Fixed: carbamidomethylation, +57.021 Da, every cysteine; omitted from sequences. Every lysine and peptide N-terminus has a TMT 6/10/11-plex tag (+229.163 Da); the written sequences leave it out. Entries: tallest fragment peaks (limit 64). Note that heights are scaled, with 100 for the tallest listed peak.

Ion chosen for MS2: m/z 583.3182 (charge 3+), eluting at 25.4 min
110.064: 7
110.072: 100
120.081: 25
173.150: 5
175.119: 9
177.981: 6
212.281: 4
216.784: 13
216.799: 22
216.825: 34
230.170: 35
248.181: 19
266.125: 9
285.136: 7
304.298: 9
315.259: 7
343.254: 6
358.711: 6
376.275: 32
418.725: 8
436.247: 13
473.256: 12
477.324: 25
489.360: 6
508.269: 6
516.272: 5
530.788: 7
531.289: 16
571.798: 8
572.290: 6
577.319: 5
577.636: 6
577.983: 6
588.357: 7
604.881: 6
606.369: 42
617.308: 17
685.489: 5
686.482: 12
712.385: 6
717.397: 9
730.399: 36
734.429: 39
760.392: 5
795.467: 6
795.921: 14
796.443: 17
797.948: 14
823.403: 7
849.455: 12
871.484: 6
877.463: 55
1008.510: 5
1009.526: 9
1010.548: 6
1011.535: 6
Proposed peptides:
1) QDGSLFHQETK - 99%
Molecular formula: C71[13C]8H124N18[15N]2O24 | Error: +1.2 ppm | Backbone bonds with an ion: 8 of 10 | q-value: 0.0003 | Measured neutral mass: 1746.933 Da | Residues the ladder does not order: Q1-D2, G3-S4
Labelled peaks: 110.072 is H immonium, 120.081 is F immonium, 230.170 is intact tag, 266.125 is HQ internal, 285.136 is FH internal, 358.711 is y4-H2O++, 376.275 is y1, 436.247 is y5++, 473.256 is b2, 477.324 is y2, 571.798 is b8++, 577.319 is precursor-H2O+++, 577.636 is precursor-NH3+++, 588.357 is y3-H2O, 606.369 is y3, 617.308 is b4, 712.385 is b5-H2O, 717.397 is y4-NH3, 730.399 is b5, 734.429 is y4, 871.484 is y5, 877.463 is b6

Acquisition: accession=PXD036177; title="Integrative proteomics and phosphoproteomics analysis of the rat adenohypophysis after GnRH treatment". Origin (species): Rattus norvegicus. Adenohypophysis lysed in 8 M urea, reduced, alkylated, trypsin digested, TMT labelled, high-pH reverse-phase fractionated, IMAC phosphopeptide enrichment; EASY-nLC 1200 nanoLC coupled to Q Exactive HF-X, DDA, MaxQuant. Sample conditions: material: adenohypophysis; multiplexed conditions: negative control and GnRH (gonadorelin) treated. Enzyme used for proteolysis: trypsin. The fragments were produced by HCD.